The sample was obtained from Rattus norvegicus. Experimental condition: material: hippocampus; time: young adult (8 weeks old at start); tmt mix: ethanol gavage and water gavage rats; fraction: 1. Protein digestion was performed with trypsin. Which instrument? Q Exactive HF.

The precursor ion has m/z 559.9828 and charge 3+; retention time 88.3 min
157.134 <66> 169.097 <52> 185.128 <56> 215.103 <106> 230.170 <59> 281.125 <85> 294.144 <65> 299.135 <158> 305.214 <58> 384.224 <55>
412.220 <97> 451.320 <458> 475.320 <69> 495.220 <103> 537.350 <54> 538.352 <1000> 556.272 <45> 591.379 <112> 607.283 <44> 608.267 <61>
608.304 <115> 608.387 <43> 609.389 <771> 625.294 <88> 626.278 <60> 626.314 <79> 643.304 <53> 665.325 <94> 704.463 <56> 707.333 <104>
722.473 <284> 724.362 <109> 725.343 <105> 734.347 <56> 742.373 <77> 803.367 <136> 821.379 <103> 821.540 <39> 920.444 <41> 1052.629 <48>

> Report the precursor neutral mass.
1676.927 Da, found by subtracting 1.00728 from the m/z and multiplying the difference by 3.

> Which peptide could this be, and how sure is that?
(ac)-ATPSNLGSSVLASK(tmtpro) - 99%

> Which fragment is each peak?
538.35 [y2], 609.39 [y3], 451.32 [y1], 722.47 [y4], 299.14 [internal PSN], 608.30 [b6-18], 591.38 [y3-18], 215.10 [b2], 495.22 [b5-18], 412.22 [internal PSNL], 665.33 [b7-18], 281.13 [internal PSN-18], 626.31 [b6], 157.13 [internal LA-28], 294.14 [b3-18], 305.21 [cleaved tag], 704.46 [y4-18], 185.13 [internal LA], 1052.63 [y8], 556.27 [internal PSNLGS], 821.54 [y5]